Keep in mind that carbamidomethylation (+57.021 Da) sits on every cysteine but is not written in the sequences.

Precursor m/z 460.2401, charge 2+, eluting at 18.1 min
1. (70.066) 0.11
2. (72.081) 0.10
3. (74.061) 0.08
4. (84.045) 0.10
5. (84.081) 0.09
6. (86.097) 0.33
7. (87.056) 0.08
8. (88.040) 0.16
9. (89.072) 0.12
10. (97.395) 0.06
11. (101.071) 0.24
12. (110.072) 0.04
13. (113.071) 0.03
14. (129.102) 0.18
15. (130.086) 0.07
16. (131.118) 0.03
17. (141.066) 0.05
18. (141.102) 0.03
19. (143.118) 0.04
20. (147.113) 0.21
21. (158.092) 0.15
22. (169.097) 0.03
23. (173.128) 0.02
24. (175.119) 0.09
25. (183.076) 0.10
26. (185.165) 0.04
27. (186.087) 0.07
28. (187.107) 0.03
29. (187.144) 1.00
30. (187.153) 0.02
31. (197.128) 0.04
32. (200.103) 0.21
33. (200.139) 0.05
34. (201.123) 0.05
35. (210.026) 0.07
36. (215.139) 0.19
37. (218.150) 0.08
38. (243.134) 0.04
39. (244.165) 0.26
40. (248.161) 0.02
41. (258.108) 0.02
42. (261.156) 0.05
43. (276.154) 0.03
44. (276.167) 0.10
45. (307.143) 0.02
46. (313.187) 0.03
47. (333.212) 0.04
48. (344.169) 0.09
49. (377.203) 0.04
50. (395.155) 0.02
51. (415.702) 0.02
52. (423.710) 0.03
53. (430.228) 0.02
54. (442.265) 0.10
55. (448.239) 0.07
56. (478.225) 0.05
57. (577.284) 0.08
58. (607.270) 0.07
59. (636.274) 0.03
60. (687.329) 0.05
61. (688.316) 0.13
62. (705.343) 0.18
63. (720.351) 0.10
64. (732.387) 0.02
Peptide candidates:
  TLQEATEK (high, 99%)
Elemental formula: C38H66N10O16; Precursor error: -0.2 ppm; Bond coverage: 6 of 7; Specificity: one end was not made by the enzyme; Stretches of unproven order: T1-L2
Peaks accounted for:
- 74.06: a1
- 84.05: Imm-E-H2O
- 84.08: Imm-K-NH3
- 86.10: Imm-L/I
- 101.07: Imm-Q
- 129.10: y1-H2O
- 130.09: y1-NH3
- 147.11: y1
- 187.14: a2
- 197.13: b2-H2O
- 215.14: b2
- 258.11: int. QE
- 276.15: y2
- 344.17: y6-H2O++
- 377.20: y3
- 430.23: y4-H2O
- 448.24: y4
- 577.28: y5
- 687.33: y6-H2O
- 688.32: y6-NH3
- 705.34: y6

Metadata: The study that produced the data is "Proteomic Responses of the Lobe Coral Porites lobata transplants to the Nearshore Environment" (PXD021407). Species: Porites lobata. Conditions of this sample: material: coral fragment; extract: host S9 post-mitochondrial protein fraction, tryptic digest. Proteolytic enzyme: trypsin. Mass spectrometer Q Exactive, fragmentation HCD.